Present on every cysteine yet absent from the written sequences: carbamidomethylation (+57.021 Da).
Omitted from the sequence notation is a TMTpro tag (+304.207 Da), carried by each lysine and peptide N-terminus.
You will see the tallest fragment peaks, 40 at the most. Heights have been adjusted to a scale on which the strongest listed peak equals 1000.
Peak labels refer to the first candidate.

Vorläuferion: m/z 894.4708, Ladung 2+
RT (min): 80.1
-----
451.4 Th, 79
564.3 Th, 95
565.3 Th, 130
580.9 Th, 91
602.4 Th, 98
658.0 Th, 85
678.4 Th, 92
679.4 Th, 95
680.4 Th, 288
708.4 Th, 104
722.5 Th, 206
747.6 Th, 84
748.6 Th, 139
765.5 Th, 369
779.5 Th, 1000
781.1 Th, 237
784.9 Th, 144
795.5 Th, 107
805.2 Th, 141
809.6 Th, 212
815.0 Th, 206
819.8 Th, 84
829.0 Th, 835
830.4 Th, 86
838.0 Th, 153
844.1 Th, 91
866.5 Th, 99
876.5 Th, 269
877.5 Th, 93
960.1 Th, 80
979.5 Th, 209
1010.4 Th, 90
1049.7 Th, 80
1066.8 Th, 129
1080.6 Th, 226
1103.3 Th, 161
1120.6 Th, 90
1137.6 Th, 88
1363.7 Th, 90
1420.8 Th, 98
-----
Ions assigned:
m/z 708.4: y7
m/z 678.4: b3
m/z 866.5: b5
m/z 1080.6: b7
m/z 1137.6: b8
m/z 1363.7: b10
m/z 1420.8: b11
m/z 779.5: b12++
m/z 829.0: b13++
m/z 809.6: b4 or y8
m/z 979.5: b6 or y10
Plausible peptides:
1. MLEMGITGPEGHVL (98%)
Mods: only the fixed ones; Monoisotopic mass: 1786.9282 Da; Precursor mass error: -0.7 ppm; Explained intensity: 43%; Cleavages seen: 8 of 13; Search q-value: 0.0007; Protein's organism: Homo sapiens; Observed mass: 1786.927 Da; Peptide ends: one end was not made by the enzyme

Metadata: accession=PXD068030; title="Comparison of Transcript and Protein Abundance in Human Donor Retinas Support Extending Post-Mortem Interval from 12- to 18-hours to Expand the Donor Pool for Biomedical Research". The sample was obtained from Homo sapiens. Sample conditions: material: retina (macular punch inferior to fovea); mixed in multiplex: post-mortem interval 12 h and 18 h, 7 donors; fraction: high pH fraction 24% acetonitrile. The proteins underwent trypsin digestion. Spectra were acquired by CID fragmentation; the instrument was Orbitrap Eclipse. Expect fragment mass errors of up to 0.5 m/z.